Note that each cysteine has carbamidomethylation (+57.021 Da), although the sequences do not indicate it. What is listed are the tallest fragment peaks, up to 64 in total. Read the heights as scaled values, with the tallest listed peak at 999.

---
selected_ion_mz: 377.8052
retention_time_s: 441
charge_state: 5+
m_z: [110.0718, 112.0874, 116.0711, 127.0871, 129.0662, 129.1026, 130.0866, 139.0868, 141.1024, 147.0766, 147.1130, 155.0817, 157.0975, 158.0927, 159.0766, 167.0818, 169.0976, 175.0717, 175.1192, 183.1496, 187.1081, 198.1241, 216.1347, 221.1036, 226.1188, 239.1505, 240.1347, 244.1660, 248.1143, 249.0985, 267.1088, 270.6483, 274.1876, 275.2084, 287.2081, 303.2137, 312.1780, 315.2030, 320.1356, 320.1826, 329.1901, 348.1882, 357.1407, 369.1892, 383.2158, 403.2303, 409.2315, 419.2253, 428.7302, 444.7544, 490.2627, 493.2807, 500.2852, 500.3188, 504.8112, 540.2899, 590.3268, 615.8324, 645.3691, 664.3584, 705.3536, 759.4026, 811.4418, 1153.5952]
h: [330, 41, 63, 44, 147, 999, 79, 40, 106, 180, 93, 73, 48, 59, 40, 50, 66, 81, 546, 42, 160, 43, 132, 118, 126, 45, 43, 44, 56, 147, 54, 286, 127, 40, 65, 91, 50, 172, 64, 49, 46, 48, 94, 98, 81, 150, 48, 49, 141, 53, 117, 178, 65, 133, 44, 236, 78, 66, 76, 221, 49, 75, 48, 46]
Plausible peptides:
1. SSPASKPGSTPSRPSSAKR: 0.90
Elemental formula: C77H133N27O28
Calculated monoisotopic mass: 1883.9813 Da
Mass error: +4.4 ppm
Bonds covered: 8 of 18
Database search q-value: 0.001
From protein: Microtubule-associated protein RP/EB family member 2 (Mapre2, Q8R001)
Location: 207-225
Observed mass: 1883.990 Da
Residues whose order the peaks leave open: P3-K6, G8-T10, S12-R13, P14-A17
Labelled peaks: 112.0874 -> immonium R-NH3; 147.0766 -> a_2; 158.0927 -> y_1-NH3; 175.0717 -> b_2; 175.1192 -> y_1; 303.2137 -> y_2; 329.1901 -> y_9+++; 444.7544 -> y_8++; 493.2807 -> y_9++; 615.8324 -> y_12++; 645.3691 -> y_6; 664.3584 -> y_13++

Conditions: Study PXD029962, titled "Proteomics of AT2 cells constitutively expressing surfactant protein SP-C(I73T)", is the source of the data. Source species: Mus musculus. Digested with trypsin. The instrument in this experiment was Q Exactive HF; ions were fragmented by HCD.